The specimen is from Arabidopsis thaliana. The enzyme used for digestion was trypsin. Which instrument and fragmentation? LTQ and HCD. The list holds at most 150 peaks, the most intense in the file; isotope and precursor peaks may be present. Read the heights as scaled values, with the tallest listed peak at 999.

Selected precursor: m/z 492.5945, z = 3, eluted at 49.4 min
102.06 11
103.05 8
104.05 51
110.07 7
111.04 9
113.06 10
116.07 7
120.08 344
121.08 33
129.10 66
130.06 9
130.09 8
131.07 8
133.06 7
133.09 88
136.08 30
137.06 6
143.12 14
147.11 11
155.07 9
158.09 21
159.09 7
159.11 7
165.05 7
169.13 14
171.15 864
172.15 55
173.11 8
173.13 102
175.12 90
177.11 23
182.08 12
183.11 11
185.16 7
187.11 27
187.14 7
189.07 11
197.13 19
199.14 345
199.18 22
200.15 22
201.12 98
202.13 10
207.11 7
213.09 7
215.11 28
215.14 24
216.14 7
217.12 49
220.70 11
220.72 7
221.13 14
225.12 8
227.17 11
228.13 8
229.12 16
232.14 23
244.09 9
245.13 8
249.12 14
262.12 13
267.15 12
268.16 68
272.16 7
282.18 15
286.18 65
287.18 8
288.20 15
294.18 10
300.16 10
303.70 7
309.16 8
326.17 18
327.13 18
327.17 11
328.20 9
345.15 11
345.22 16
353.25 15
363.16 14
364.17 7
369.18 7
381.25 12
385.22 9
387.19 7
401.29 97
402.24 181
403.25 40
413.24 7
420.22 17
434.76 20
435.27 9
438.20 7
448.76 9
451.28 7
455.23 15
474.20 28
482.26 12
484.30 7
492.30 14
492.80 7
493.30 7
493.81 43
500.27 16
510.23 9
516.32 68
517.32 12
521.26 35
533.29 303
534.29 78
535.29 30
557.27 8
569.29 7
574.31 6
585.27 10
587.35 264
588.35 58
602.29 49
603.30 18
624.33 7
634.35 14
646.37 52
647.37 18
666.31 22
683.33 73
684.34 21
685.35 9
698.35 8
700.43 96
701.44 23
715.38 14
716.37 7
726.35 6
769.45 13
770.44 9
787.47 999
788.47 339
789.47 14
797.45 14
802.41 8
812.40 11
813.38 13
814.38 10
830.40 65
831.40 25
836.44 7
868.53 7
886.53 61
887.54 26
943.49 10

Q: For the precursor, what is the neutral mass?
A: 1474.762 Da, which is the difference m/z − 1.00728 multiplied by 3.

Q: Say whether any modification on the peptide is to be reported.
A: Negative.

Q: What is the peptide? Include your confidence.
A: DLKPDNFLMGLGR
Confidence in the match: high, 90%
Competing matches: DIKPDNFLMGLGR - very low, 10%
These differ only by I and L, which have the same mass.

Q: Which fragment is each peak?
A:
ion	m/z
F immonium	120.08
y5	533.29
y4	402.24
a2	201.12
y1	175.12
y5+i	534.29
b6	683.33
b7	830.40
y6	646.37
M immonium	104.05
y4+i	403.25
F immonium+i	121.08
int. PDNF	474.20
y2-NH3	215.11
b7+i	831.40
y2	232.14
b6-NH3	666.31
y1-NH3	158.09
b6+i	684.34
int. PDN	327.13
y6+i	647.37
y3	345.22
b2	229.12
int. KPDN	455.23
b7-NH3	813.38
y5²⁺	267.15
b7-H2O	812.40
b7-NH3+i	814.38
a2+i	202.13
b8	943.49
y3-NH3	328.20
y4-NH3	385.22
a7	802.41
b10-H2O²⁺	557.27
int. GLG	228.13
b5	569.29
y11²⁺	624.33
Probable co-eluting peptide: VVSIADLIR (2+), giving b2 199.14, b3 286.18, y2 288.20, y3 401.29, y5 587.35, y6 700.43, y7 787.47, y8 886.53